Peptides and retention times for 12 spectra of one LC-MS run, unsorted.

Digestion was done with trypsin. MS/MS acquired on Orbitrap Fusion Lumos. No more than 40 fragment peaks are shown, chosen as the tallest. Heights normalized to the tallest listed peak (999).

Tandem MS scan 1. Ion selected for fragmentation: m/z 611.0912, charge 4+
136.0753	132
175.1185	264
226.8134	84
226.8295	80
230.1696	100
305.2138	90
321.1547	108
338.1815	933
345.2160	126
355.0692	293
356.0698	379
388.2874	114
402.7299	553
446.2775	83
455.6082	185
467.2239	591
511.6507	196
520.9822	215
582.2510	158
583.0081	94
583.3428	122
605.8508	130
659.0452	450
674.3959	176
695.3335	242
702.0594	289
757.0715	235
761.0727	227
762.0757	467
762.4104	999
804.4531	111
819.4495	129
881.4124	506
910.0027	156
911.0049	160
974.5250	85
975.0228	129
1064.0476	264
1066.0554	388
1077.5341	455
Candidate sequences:
- (tmtpro)-LRDDK(tmtpro)QPVWLDEYR, probability 99%
Identified fragments:
136.0753	132	Imm-Y
175.1185	264	y1
226.8134	84	?
226.8295	80	?
230.1696	100	?
305.2138	90	cleaved tag
321.1547	108	y2-NH3
338.1815	933	y2
345.2160	126	b3²⁺
355.0692	293	?
356.0698	379	?
388.2874	114	?
402.7299	553	b4²⁺
446.2775	83	?
455.6082	185	b6³⁺
467.2239	591	y3
511.6507	196	?
520.9822	215	b8³⁺
582.2510	158	y4
583.0081	94	b9³⁺
583.3428	122	b9³⁺ M+1
605.8508	130	?
659.0452	450	b11³⁺
674.3959	176	b6-NH3²⁺
695.3335	242	y5
702.0594	289	b12³⁺
757.0715	235	?
761.0727	227	?
762.0757	467	?
762.4104	999	?
804.4531	111	b4
819.4495	129	y10²⁺
881.4124	506	y6
910.0027	156	?
911.0049	160	?
974.5250	85	?
975.0228	129	?
1064.0476	264	?
1066.0554	388	?
1077.5341	455	y8
Elution time: 65.1 minutes

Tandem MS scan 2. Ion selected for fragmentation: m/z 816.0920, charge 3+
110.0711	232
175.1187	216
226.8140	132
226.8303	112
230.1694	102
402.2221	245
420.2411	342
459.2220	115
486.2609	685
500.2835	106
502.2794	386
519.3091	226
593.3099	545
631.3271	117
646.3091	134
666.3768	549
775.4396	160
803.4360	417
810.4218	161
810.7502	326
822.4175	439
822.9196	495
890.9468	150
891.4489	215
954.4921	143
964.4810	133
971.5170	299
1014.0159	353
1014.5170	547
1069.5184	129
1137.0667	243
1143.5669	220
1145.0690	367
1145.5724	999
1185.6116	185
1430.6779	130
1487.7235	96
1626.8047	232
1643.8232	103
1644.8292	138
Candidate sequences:
- (tmtpro)-DVFHPVFDVDQQGRPVMR, probability 99%
Identified fragments:
110.0711	232	Imm-H
175.1187	216	y1
226.8140	132	?
226.8303	112	?
230.1694	102	?
402.2221	245	b4²⁺
420.2411	342	b1
459.2220	115	PVFD internal
486.2609	685	y8²⁺
500.2835	106	b6²⁺
502.2794	386	y4
519.3091	226	b2
593.3099	545	y10²⁺
631.3271	117	b8²⁺
646.3091	134	?
666.3768	549	b3
775.4396	160	a4
803.4360	417	b4
810.4218	161	prec-NH3³⁺
810.7502	326	prec-NH3³⁺ M+1
822.4175	439	y14²⁺
822.9196	495	y14²⁺ M+1
890.9468	150	y15²⁺
891.4489	215	y15²⁺ M+1
954.4921	143	y8-NH3
964.4810	133	y16²⁺
971.5170	299	y8
1014.0159	353	y17²⁺
1014.5170	547	y17²⁺ M+1
1069.5184	129	y9-NH3
1137.0667	243	?
1143.5669	220	?
1145.0690	367	?
1145.5724	999	?
1185.6116	185	y10
1430.6779	130	y12-NH3
1487.7235	96	?
1626.8047	232	y14-NH3
1643.8232	103	y14
1644.8292	138	y14 M+1
Elution time: 69.1 minutes

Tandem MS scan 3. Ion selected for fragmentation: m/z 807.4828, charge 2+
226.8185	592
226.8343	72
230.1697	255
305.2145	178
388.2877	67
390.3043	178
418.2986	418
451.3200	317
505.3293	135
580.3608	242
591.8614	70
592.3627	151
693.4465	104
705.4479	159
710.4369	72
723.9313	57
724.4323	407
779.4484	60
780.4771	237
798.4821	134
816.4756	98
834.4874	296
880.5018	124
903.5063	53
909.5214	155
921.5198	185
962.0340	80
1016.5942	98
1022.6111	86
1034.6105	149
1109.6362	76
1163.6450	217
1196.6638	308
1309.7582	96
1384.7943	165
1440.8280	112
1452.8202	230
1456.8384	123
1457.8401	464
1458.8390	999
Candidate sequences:
- (tmtpro)-ISSLESLEK(tmtpro), probability 99%
Identified fragments:
226.8185	592	?
226.8343	72	?
230.1697	255	?
305.2145	178	cleaved tag
388.2877	67	?
390.3043	178	a1
418.2986	418	b1
451.3200	317	y1
505.3293	135	b2
580.3608	242	y2
591.8614	70	?
592.3627	151	b3
693.4465	104	y3
705.4479	159	b4
710.4369	72	?
723.9313	57	?
724.4323	407	?
779.4484	60	?
780.4771	237	y4
798.4821	134	prec-H2O²⁺
816.4756	98	b5-H2O
834.4874	296	b5
880.5018	124	?
903.5063	53	b6-H2O
909.5214	155	y5
921.5198	185	b6
962.0340	80	?
1016.5942	98	b7-H2O
1022.6111	86	y6
1034.6105	149	b7
1109.6362	76	y7
1163.6450	217	b8
1196.6638	308	y8
1309.7582	96	?
1384.7943	165	?
1440.8280	112	?
1452.8202	230	?
1456.8384	123	?
1457.8401	464	?
1458.8390	999	?
Elution time: 73.5 minutes

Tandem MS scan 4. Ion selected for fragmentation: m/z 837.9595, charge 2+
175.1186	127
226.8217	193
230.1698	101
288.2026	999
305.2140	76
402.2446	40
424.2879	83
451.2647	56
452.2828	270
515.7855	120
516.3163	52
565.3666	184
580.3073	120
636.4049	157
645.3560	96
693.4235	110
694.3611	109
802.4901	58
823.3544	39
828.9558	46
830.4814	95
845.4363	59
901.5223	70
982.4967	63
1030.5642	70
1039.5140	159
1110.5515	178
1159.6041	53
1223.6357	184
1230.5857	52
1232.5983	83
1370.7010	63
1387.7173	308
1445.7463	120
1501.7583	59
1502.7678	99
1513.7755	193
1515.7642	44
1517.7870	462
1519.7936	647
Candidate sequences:
- (tmtpro)-FLAGHAEELDLR, probability 99%
Identified fragments:
175.1186	127	y1
226.8217	193	?
230.1698	101	?
288.2026	999	y2
305.2140	76	cleaved tag
402.2446	40	?
424.2879	83	a1
451.2647	56	b6²⁺
452.2828	270	b1
515.7855	120	b7²⁺
516.3163	52	y4
565.3666	184	b2
580.3073	120	b8²⁺
636.4049	157	b3
645.3560	96	y5
693.4235	110	b4
694.3611	109	b10²⁺
802.4901	58	a5
823.3544	39	?
828.9558	46	prec-H2O²⁺
830.4814	95	b5
845.4363	59	y7
901.5223	70	b6
982.4967	63	y8
1030.5642	70	b7
1039.5140	159	y9
1110.5515	178	y10
1159.6041	53	b8
1223.6357	184	y11
1230.5857	52	?
1232.5983	83	?
1370.7010	63	?
1387.7173	308	b10
1445.7463	120	?
1501.7583	59	?
1502.7678	99	?
1513.7755	193	?
1515.7642	44	?
1517.7870	462	?
1519.7936	647	?
Elution time: 67.6 minutes

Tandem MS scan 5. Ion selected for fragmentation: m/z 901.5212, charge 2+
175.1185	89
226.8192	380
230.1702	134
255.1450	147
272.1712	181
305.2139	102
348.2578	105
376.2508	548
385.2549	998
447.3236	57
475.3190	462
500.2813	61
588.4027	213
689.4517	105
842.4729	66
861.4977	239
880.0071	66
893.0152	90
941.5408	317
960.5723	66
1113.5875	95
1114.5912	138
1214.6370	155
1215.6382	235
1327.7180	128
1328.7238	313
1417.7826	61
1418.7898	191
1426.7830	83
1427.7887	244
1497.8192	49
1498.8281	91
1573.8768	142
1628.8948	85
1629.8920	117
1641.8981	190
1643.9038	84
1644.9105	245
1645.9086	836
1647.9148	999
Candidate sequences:
- (tmtpro)-AVITGDVTQIDLPR, probability 99%
Identified fragments:
175.1185	89	y1
226.8192	380	?
230.1702	134	?
255.1450	147	y2-NH3
272.1712	181	y2
305.2139	102	cleaved tag
348.2578	105	a1
376.2508	548	b1
385.2549	998	y3
447.3236	57	a2
475.3190	462	b2
500.2813	61	y4
588.4027	213	b3
689.4517	105	b4
842.4729	66	y7
861.4977	239	b6
880.0071	66	?
893.0152	90	?
941.5408	317	y8
960.5723	66	b7
1113.5875	95	y10
1114.5912	138	?
1214.6370	155	y11
1215.6382	235	?
1327.7180	128	y12
1328.7238	313	?
1417.7826	61	b11
1418.7898	191	?
1426.7830	83	y13
1427.7887	244	?
1497.8192	49	?
1498.8281	91	?
1573.8768	142	?
1628.8948	85	?
1629.8920	117	?
1641.8981	190	?
1643.9038	84	?
1644.9105	245	?
1645.9086	836	?
1647.9148	999	?
Elution time: 74.0 minutes

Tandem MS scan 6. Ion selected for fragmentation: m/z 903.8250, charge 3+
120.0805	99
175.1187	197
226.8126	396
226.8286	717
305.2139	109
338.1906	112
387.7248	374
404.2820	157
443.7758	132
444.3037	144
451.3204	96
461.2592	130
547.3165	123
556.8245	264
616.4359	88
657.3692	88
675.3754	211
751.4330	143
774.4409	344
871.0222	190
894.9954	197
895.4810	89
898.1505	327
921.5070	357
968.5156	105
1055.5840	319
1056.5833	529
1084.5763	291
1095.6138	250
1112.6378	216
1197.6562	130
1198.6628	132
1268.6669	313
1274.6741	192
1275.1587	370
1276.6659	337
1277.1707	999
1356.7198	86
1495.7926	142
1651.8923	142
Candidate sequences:
- (tmtpro)-NQQVFYIGTNQPEVLTEIRR, probability 99%
Identified fragments:
120.0805	99	Imm-F
175.1187	197	y1
226.8126	396	?
226.8286	717	?
305.2139	109	cleaved tag
338.1906	112	?
387.7248	374	?
404.2820	157	?
443.7758	132	y7²⁺
444.3037	144	y3
451.3204	96	?
461.2592	130	?
547.3165	123	b2
556.8245	264	y9²⁺
616.4359	88	?
657.3692	88	b3-H2O
675.3754	211	b3
751.4330	143	?
774.4409	344	b4
871.0222	190	?
894.9954	197	?
895.4810	89	?
898.1505	327	prec-NH3³⁺
921.5070	357	b5
968.5156	105	y16²⁺
1055.5840	319	?
1056.5833	529	a6
1084.5763	291	b6
1095.6138	250	y9-NH3
1112.6378	216	y9
1197.6562	130	b7
1198.6628	132	b7 M+1
1268.6669	313	?
1274.6741	192	?
1275.1587	370	?
1276.6659	337	?
1277.1707	999	?
1356.7198	86	?
1495.7926	142	y13-NH3
1651.8923	142	?
Elution time: 74.7 minutes

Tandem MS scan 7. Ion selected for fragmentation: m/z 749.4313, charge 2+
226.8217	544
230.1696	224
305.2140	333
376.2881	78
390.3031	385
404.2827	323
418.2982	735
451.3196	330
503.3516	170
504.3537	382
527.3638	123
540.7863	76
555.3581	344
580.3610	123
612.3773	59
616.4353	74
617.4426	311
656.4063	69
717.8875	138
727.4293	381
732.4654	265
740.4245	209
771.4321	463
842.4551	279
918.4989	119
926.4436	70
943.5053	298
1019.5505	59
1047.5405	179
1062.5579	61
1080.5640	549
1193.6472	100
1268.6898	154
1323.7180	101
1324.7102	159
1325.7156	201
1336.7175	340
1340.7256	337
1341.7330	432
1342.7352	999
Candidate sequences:
- (tmtpro)-IHTDFEK(tmtpro), probability 99%
Identified fragments:
226.8217	544	?
230.1696	224	?
305.2140	333	cleaved tag
376.2881	78	?
390.3031	385	a1
404.2827	323	?
418.2982	735	b1
451.3196	330	y1
503.3516	170	?
504.3537	382	?
527.3638	123	a2
540.7863	76	y6²⁺
555.3581	344	b2
580.3610	123	y2
612.3773	59	?
616.4353	74	?
617.4426	311	?
656.4063	69	b3
717.8875	138	?
727.4293	381	y3
732.4654	265	?
740.4245	209	prec-H2O²⁺
771.4321	463	b4
842.4551	279	y4
918.4989	119	b5
926.4436	70	?
943.5053	298	y5
1019.5505	59	a6
1047.5405	179	b6
1062.5579	61	y6-H2O
1080.5640	549	y6
1193.6472	100	?
1268.6898	154	?
1323.7180	101	?
1324.7102	159	?
1325.7156	201	?
1336.7175	340	?
1340.7256	337	?
1341.7330	432	?
1342.7352	999	?
Elution time: 52.3 minutes

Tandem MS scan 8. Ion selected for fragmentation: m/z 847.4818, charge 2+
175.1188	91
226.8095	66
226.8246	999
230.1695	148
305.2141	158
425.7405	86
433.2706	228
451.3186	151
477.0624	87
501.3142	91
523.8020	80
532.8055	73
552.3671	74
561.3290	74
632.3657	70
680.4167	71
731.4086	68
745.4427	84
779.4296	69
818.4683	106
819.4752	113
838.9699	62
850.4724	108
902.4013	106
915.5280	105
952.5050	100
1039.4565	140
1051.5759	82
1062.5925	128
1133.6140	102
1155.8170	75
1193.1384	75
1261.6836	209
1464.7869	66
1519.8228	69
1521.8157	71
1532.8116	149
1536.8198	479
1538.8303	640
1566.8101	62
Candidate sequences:
- (tmtpro)-QQAFALTEVVQR, probability 99%
Identified fragments:
175.1188	91	y1
226.8095	66	?
226.8246	999	?
230.1695	148	?
305.2141	158	cleaved tag
425.7405	86	?
433.2706	228	b1
451.3186	151	?
477.0624	87	?
501.3142	91	y4
523.8020	80	?
532.8055	73	?
552.3671	74	?
561.3290	74	b2
632.3657	70	b3
680.4167	71	?
731.4086	68	y6
745.4427	84	?
779.4296	69	b4
818.4683	106	?
819.4752	113	?
838.9699	62	prec-NH3²⁺
850.4724	108	b5
902.4013	106	?
915.5280	105	y8
952.5050	100	?
1039.4565	140	?
1051.5759	82	?
1062.5925	128	y9
1133.6140	102	y10
1155.8170	75	?
1193.1384	75	?
1261.6836	209	y11
1464.7869	66	?
1519.8228	69	b11
1521.8157	71	?
1532.8116	149	?
1536.8198	479	?
1538.8303	640	?
1566.8101	62	?
Likely co-fragmented peptide: (tmtpro)-VAQEYGVPLQLHSGSGFYER, charge 3, m/z 847.77; its peaks: y8 902.4013; b6 952.5050; y9 1039.4565; b7 1051.5759
Elution time: 70.1 minutes

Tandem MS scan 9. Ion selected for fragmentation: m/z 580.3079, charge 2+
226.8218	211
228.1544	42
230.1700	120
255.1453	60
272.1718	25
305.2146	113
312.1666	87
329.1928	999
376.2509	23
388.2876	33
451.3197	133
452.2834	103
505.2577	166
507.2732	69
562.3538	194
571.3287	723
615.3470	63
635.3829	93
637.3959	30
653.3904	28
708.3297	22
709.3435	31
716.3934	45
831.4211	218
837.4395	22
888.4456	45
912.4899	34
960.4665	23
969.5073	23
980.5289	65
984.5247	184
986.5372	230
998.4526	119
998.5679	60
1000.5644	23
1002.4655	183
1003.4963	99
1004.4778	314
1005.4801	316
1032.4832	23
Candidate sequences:
- (tmtpro)-FYTDGPR, probability 99%
Identified fragments:
226.8218	211	?
228.1544	42	?
230.1700	120	?
255.1453	60	y2-NH3
272.1718	25	y2
305.2146	113	cleaved tag
312.1666	87	y3-NH3
329.1928	999	y3
376.2509	23	?
388.2876	33	?
451.3197	133	?
452.2834	103	b1
505.2577	166	?
507.2732	69	?
562.3538	194	?
571.3287	723	?
615.3470	63	b2
635.3829	93	?
637.3959	30	?
653.3904	28	?
708.3297	22	y6
709.3435	31	?
716.3934	45	b3
831.4211	218	b4
837.4395	22	?
888.4456	45	b5
912.4899	34	?
960.4665	23	?
969.5073	23	?
980.5289	65	?
984.5247	184	?
986.5372	230	?
998.4526	119	?
998.5679	60	?
1000.5644	23	?
1002.4655	183	?
1003.4963	99	?
1004.4778	314	?
1005.4801	316	?
1032.4832	23	?
Elution time: 49.4 minutes

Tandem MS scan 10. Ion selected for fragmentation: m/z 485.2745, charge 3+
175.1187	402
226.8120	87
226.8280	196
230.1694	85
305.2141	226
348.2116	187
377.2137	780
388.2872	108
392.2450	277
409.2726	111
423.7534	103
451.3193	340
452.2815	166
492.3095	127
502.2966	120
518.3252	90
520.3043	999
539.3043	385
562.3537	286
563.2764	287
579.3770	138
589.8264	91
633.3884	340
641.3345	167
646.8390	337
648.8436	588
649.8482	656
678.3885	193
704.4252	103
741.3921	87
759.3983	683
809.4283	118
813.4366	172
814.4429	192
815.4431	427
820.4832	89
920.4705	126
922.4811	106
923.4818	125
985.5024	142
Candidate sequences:
- (tmtpro)-FSRPVADTTR, probability 99%
Identified fragments:
175.1187	402	y1
226.8120	87	?
226.8280	196	?
230.1694	85	?
305.2141	226	cleaved tag
348.2116	187	b3²⁺
377.2137	780	y3
388.2872	108	?
392.2450	277	?
409.2726	111	?
423.7534	103	?
451.3193	340	?
452.2815	166	b1
492.3095	127	?
502.2966	120	?
518.3252	90	?
520.3043	999	?
539.3043	385	?
562.3537	286	?
563.2764	287	y5
579.3770	138	?
589.8264	91	b8²⁺
633.3884	340	?
641.3345	167	?
646.8390	337	?
648.8436	588	?
649.8482	656	?
678.3885	193	b3-NH3
704.4252	103	?
741.3921	87	y7-H2O
759.3983	683	y7
809.4283	118	?
813.4366	172	?
814.4429	192	?
815.4431	427	?
820.4832	89	?
920.4705	126	?
922.4811	106	?
923.4818	125	?
985.5024	142	y9-NH3
Elution time: 39.7 minutes

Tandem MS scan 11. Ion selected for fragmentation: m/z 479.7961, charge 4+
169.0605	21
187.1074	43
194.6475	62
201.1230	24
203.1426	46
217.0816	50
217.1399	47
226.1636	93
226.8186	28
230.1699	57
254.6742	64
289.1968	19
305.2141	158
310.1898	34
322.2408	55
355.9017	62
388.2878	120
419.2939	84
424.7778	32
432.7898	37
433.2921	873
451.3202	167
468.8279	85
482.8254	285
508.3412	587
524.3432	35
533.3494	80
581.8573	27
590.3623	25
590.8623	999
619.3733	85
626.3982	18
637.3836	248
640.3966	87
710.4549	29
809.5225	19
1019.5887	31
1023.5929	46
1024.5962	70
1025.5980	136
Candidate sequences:
- (tmtpro)-QK(tmtpro)VTDVEGK(tmtpro), probability 99%
Identified fragments:
169.0605	21	?
187.1074	43	?
194.6475	62	?
201.1230	24	VT internal
203.1426	46	?
217.0816	50	TD internal
217.1399	47	?
226.1636	93	y1²⁺
226.8186	28	?
230.1699	57	?
254.6742	64	y2²⁺
289.1968	19	?
305.2141	158	cleaved tag
310.1898	34	y3-H2O²⁺
322.2408	55	?
355.9017	62	?
388.2878	120	?
419.2939	84	?
424.7778	32	b2-NH3²⁺
432.7898	37	?
433.2921	873	b2²⁺
451.3202	167	y1
468.8279	85	?
482.8254	285	b3²⁺
508.3412	587	y2
524.3432	35	b4-H2O²⁺
533.3494	80	b4²⁺
581.8573	27	b5-H2O²⁺
590.3623	25	?
590.8623	999	b5²⁺
619.3733	85	y3-H2O
626.3982	18	?
637.3836	248	y3
640.3966	87	b6²⁺
710.4549	29	?
809.5225	19	?
1019.5887	31	?
1023.5929	46	?
1024.5962	70	?
1025.5980	136	?
Elution time: 46.4 minutes

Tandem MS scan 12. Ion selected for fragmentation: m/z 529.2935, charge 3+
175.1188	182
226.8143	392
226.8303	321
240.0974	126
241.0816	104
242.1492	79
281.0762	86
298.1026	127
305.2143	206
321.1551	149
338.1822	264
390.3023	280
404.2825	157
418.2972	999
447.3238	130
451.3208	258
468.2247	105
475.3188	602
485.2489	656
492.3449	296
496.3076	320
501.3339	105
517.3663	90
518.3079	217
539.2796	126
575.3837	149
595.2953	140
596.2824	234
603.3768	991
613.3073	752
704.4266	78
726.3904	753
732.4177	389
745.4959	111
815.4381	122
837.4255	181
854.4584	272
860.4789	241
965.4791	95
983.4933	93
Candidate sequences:
- (tmtpro)-IGQEQLQFYR, probability 99%
Identified fragments:
175.1188	182	y1
226.8143	392	?
226.8303	321	?
240.0974	126	?
241.0816	104	?
242.1492	79	QL internal
281.0762	86	?
298.1026	127	?
305.2143	206	cleaved tag
321.1551	149	y2-NH3
338.1822	264	y2
390.3023	280	a1
404.2825	157	?
418.2972	999	b1
447.3238	130	a2
451.3208	258	?
468.2247	105	y3-NH3
475.3188	602	b2
485.2489	656	y3
492.3449	296	?
496.3076	320	?
501.3339	105	?
517.3663	90	?
518.3079	217	?
539.2796	126	?
575.3837	149	a3
595.2953	140	y4-H2O
596.2824	234	y4-NH3
603.3768	991	b3
613.3073	752	y4
704.4266	78	a4
726.3904	753	y5
732.4177	389	b4
745.4959	111	?
815.4381	122	?
837.4255	181	y6-NH3
854.4584	272	y6
860.4789	241	b5
965.4791	95	y7-H2O
983.4933	93	y7
Elution time: 66.0 minutes